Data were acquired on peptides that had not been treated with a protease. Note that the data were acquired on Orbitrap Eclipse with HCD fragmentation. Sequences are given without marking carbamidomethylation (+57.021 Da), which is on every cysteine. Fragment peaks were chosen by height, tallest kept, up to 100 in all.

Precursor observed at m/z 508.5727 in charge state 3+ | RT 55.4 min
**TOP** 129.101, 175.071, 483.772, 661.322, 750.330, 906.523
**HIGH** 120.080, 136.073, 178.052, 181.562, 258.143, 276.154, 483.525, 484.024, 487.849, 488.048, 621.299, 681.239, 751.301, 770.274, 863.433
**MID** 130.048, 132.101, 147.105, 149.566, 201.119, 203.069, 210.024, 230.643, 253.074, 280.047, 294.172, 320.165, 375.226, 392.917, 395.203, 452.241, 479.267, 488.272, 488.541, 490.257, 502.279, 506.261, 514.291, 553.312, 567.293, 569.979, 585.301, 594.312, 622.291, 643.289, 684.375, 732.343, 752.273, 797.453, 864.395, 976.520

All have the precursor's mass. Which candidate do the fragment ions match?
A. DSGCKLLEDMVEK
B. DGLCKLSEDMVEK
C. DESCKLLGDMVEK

Answer: A

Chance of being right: 0.99
Peaks accounted for: y2 at 276.154 | y3 at 375.226 | y4 at 506.261 | y5 at 621.299 | y6 at 750.330 | y7 at 863.433 | y8 at 976.520 | y11++ at 661.322 | b2 at 203.069 | y2-H2O at 258.143 | y6-H2O at 732.343 | b6-H2O at 643.289 | a2 at 175.071